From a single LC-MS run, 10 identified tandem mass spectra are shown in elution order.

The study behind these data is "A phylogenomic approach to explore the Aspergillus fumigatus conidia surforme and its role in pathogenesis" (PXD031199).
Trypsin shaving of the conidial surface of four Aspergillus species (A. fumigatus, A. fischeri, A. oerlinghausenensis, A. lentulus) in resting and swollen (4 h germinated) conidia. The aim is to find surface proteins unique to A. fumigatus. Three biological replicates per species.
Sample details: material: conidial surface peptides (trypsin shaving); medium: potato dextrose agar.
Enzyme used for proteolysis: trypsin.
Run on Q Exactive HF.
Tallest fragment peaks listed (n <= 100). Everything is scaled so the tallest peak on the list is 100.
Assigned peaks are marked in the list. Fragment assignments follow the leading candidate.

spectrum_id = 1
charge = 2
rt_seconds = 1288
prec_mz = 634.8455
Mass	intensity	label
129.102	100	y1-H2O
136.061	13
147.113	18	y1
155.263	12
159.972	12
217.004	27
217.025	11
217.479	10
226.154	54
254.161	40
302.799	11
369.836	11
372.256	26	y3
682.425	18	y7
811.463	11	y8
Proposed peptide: KAEEEPAAAPKK
Confidence: 90%
Molecular formula: C55H93N15O19

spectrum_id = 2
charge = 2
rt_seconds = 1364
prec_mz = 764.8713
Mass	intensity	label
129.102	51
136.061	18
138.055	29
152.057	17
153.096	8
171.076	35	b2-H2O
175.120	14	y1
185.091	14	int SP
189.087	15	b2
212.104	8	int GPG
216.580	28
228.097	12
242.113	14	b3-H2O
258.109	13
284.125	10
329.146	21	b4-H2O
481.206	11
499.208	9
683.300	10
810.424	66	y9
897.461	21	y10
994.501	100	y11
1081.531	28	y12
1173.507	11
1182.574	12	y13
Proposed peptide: TSASTSPSPGPGAAGQR
Confidence: 90%
Molecular formula: C61H101N21O25

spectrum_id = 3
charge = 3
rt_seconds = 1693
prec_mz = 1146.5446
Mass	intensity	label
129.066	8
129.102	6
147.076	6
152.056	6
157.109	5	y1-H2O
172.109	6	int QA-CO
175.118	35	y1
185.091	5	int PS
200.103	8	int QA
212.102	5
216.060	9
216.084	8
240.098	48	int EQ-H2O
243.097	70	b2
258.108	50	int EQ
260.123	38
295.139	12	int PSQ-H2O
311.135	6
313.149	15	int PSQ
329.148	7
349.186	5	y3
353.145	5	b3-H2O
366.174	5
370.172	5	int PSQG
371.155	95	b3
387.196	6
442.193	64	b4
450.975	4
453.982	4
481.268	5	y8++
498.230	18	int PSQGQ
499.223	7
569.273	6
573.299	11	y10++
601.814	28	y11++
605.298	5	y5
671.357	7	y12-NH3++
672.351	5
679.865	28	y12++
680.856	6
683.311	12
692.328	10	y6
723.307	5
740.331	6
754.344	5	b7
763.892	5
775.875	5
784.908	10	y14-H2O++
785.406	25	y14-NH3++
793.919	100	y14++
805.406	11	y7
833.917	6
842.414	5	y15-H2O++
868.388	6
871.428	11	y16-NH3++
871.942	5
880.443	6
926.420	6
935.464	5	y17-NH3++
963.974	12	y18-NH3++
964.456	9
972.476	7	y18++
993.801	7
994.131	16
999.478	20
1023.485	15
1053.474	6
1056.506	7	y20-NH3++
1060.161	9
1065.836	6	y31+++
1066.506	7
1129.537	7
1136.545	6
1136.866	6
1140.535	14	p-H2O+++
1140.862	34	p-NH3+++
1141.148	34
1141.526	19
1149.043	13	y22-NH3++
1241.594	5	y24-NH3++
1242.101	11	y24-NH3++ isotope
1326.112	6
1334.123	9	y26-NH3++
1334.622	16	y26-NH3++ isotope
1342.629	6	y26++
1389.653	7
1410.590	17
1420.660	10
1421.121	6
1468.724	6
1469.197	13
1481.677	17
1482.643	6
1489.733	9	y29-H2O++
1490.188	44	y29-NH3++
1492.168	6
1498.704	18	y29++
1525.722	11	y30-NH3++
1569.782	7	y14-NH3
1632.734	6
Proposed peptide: (ac)-AEQAPSQGQGQGQGQGQGDVERGPSRISQQSSR
Confidence: 90%
Molecular formula: C135H221N51O55

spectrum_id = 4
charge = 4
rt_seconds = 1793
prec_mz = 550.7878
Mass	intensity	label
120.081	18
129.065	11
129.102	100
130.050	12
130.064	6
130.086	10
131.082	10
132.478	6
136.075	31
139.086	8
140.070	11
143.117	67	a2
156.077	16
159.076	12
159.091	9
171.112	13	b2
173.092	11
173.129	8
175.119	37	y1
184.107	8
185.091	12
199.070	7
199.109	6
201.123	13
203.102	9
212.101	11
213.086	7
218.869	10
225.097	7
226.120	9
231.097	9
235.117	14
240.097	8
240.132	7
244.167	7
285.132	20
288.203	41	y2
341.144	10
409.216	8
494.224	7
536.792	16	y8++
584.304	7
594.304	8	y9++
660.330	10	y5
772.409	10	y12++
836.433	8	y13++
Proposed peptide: AVQTEQDKLDQKRNEEIR
Confidence: 90%
Molecular formula: C90H154N30O34

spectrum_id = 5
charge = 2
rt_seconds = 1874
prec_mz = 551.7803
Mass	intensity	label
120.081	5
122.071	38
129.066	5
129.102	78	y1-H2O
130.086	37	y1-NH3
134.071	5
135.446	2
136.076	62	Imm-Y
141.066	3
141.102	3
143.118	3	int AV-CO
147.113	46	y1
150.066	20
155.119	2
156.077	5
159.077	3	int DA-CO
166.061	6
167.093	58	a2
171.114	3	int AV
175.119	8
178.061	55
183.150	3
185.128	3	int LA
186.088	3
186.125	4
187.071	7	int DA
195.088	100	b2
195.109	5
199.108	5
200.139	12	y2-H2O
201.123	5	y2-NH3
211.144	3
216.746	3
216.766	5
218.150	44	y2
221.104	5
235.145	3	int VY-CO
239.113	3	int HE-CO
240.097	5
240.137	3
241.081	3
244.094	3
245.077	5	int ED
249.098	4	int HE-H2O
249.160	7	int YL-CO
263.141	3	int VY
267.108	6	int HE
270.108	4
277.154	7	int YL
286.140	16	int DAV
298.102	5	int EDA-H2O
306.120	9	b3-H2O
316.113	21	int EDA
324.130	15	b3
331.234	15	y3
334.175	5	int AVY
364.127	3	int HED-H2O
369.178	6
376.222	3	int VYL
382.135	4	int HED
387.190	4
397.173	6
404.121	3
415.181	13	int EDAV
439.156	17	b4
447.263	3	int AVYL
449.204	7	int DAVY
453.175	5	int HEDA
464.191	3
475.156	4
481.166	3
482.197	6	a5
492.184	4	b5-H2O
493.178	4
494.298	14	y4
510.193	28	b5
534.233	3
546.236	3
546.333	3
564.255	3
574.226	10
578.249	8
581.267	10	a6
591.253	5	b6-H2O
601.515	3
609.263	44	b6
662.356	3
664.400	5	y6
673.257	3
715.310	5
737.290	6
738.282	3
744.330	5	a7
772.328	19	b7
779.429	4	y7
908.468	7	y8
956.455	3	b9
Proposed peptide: GHEDAVYLAK
Confidence: 99%
Molecular formula: C49H75N13O16

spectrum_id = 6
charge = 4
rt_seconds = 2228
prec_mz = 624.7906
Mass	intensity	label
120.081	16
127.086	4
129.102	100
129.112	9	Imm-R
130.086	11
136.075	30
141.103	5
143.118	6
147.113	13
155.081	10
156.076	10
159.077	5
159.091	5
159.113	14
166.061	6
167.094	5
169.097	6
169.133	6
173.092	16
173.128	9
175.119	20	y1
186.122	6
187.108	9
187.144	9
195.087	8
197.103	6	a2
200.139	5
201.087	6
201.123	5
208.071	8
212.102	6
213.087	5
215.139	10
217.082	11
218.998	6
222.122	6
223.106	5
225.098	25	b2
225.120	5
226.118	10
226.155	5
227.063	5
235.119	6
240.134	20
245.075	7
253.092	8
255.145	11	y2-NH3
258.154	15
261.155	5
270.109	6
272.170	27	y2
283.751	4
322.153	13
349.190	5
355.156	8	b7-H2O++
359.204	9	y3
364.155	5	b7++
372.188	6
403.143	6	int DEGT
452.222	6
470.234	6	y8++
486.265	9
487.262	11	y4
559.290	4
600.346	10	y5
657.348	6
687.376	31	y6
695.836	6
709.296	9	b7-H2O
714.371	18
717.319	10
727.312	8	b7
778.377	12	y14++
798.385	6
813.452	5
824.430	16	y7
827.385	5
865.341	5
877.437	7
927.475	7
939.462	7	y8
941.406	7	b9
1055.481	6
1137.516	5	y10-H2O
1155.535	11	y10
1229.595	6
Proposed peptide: SHGRDSSVDEGTITDDHSLQSPR
Confidence: 99%
Molecular formula: C99H158N34O42

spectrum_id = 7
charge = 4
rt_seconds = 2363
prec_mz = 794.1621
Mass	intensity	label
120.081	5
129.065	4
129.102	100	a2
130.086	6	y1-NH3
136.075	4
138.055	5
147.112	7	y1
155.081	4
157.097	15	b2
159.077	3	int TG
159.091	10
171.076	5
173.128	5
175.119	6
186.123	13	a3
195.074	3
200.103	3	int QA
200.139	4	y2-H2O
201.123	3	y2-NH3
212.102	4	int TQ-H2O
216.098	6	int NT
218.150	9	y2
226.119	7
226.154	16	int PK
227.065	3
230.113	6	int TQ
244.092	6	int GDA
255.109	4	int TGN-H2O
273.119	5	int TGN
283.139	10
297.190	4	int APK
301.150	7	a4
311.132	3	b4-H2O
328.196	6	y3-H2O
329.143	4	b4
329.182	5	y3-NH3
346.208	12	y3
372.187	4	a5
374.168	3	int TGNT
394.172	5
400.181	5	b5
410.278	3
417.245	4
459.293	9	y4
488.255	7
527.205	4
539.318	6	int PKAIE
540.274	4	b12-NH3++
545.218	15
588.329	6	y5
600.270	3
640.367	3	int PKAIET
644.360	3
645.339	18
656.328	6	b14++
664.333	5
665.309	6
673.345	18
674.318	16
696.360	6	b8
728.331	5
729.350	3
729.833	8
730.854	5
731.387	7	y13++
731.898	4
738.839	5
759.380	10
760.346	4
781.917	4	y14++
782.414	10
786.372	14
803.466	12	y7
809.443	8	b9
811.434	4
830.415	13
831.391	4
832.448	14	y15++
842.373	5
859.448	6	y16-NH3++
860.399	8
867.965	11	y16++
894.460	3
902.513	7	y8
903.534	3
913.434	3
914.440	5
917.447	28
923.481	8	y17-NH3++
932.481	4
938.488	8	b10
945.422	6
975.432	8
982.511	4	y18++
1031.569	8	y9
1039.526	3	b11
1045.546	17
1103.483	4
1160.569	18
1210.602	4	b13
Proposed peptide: GVGDAPKAIETGNTQATTSTNKEVSKEIQAK
Confidence: 99%
Molecular formula: C132H225N39O51

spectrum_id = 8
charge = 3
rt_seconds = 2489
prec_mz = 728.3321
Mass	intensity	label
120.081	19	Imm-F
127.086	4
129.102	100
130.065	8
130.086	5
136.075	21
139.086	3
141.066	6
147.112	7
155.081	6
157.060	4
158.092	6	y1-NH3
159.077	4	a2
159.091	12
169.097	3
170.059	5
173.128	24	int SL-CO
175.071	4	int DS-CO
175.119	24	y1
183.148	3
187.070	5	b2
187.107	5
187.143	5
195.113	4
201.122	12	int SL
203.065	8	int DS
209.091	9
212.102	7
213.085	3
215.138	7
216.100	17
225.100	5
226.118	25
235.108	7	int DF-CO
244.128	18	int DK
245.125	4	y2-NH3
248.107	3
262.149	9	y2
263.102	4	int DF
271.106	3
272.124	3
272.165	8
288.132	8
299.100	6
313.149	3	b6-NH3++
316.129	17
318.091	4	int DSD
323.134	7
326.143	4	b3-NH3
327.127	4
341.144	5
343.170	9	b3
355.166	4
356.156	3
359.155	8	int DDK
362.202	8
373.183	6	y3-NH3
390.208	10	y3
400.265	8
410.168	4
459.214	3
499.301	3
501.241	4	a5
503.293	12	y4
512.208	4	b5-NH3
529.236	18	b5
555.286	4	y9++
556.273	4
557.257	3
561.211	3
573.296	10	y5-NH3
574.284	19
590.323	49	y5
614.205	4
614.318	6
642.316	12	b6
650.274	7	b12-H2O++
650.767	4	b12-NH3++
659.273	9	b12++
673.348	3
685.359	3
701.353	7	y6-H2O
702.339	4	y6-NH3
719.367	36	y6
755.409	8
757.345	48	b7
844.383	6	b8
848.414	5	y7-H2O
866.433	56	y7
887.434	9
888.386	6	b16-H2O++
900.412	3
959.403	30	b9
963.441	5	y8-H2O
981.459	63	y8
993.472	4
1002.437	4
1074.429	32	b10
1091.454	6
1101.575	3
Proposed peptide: ADRGELDSDDKDFESLQSR
Confidence: 99%
Molecular formula: C88H139N27O38

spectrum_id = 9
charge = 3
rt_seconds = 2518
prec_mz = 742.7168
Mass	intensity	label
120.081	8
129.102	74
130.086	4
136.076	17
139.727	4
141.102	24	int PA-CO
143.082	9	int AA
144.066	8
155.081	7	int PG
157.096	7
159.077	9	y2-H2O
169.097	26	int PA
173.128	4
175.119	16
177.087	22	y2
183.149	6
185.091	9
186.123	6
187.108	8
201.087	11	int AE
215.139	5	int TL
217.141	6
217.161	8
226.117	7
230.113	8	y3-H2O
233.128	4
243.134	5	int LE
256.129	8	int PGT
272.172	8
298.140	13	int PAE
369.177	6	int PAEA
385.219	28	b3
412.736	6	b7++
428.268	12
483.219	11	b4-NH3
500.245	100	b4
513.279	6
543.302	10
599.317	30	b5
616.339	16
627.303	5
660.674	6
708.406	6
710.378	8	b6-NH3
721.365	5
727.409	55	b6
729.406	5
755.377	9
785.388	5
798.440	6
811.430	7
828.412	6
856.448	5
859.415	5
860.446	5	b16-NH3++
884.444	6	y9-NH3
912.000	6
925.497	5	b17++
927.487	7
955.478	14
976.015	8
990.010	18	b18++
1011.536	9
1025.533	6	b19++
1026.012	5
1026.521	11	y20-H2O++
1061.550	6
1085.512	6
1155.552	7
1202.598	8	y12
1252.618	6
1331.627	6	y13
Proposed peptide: RLDDVKPAEATERPGTLEAAS
Confidence: 99%
Molecular formula: C93H156N28O35

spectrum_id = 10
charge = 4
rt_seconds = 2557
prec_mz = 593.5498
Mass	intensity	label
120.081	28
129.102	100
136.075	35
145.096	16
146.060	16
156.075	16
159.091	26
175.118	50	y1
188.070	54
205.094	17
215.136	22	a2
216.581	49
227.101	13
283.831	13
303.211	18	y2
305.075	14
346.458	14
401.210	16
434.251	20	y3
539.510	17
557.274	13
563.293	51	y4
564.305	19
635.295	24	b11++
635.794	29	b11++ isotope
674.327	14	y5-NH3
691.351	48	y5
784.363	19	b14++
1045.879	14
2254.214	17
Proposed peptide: IESQRRPGDDDALNLQEMKR
Confidence: 90%
Molecular formula: C96H163N33O35S